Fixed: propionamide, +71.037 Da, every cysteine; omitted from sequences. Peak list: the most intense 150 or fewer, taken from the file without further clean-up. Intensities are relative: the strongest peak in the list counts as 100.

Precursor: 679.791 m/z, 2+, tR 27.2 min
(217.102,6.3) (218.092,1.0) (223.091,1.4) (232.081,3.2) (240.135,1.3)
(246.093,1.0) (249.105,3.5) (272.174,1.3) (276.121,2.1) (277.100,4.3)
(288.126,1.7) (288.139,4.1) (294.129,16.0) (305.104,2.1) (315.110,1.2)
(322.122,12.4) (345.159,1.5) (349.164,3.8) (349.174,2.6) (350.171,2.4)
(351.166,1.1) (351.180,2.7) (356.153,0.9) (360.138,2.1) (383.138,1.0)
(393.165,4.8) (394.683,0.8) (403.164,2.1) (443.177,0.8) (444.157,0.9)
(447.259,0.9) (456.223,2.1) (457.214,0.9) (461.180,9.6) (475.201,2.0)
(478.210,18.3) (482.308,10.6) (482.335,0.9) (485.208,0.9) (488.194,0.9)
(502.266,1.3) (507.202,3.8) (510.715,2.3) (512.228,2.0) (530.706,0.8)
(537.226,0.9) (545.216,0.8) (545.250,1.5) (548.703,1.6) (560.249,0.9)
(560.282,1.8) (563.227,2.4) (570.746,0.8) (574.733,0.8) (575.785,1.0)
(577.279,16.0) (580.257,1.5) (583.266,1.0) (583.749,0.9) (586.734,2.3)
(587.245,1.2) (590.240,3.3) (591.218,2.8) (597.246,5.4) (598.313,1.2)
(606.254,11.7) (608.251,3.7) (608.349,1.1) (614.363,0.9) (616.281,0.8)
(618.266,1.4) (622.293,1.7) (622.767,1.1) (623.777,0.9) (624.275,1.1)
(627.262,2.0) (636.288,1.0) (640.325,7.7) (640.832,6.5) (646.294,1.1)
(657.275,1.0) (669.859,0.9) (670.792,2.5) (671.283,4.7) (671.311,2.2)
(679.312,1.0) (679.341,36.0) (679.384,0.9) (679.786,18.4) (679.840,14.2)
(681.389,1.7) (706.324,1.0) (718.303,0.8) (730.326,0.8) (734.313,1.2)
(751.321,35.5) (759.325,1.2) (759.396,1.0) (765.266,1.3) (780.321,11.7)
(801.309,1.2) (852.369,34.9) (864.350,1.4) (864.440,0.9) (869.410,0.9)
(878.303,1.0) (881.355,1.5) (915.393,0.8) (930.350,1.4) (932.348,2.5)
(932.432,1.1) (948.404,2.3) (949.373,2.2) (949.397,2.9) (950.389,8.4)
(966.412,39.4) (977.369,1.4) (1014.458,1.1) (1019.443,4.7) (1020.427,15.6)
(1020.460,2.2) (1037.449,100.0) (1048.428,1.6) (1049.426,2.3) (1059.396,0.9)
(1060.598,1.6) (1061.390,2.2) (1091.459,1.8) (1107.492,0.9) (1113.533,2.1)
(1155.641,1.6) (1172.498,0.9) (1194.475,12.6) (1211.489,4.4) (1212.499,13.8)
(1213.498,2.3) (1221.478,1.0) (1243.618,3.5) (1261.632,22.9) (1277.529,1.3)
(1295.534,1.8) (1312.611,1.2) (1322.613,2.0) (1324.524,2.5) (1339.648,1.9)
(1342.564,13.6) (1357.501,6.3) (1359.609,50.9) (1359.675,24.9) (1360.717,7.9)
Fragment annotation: 349.164 [y2 +CR] | 478.210 [y3 +E] | 577.279 [y4 +V] | 751.321 [y5 +C] | 852.369 [y6 +T] | 966.412 [y7 +N] | 1037.449 [y8 +A] | 1211.489 [y9 +C] | 606.254 [y9++] | 322.122 [b2 +FC] | 393.165 [b3 +A] | 507.202 [b4 +N] | 608.251 [b5 +T] | 881.355 [b7 +CV] | 461.180 [y3-NH3] | 560.249 [y4-NH3] | 948.404 [y7-H2O] | 949.397 [y7-NH3] | 475.201 [y7-NH3++] | 1019.443 [y8-H2O] | 1020.427 [y8-NH3] | 510.715 [y8-NH3++] | 1194.475 [y9-NH3] | 597.246 [y9-H2O++] | 590.240 [b5-H2O] | 591.218 [b5-NH3] | 765.266 [b6-NH3] | 864.350 [b7-NH3] | 294.129 [a2] | 580.257 [a5] | 670.792 [precursor-H2O++] | 671.283 [precursor-NH3++] | 679.786 [precursor++] | 403.164 [internal-CVE]
Best candidate: FCANTCVECR, 99%
Chemical formula: C54H87N17O18S3; Calculated monoisotopic mass: 1357.5577 Da; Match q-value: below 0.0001; Taxon: Homo sapiens; Order taken from the database: C9-R10

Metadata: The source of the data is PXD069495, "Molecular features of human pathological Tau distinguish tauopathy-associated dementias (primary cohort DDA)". Sample from Homo sapiens. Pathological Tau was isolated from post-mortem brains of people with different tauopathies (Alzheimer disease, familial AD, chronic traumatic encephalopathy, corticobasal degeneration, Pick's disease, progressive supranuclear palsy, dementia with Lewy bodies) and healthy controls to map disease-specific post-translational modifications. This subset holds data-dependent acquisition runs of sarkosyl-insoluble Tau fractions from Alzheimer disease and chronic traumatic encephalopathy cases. The sample: material: cerebral cortex; clinical group: chronic traumatic encephalopathy; extract: sarkosyl-insoluble fraction. The proteins had been digested by trypsin. Tandem mass spectra were obtained on timsTOF Pro.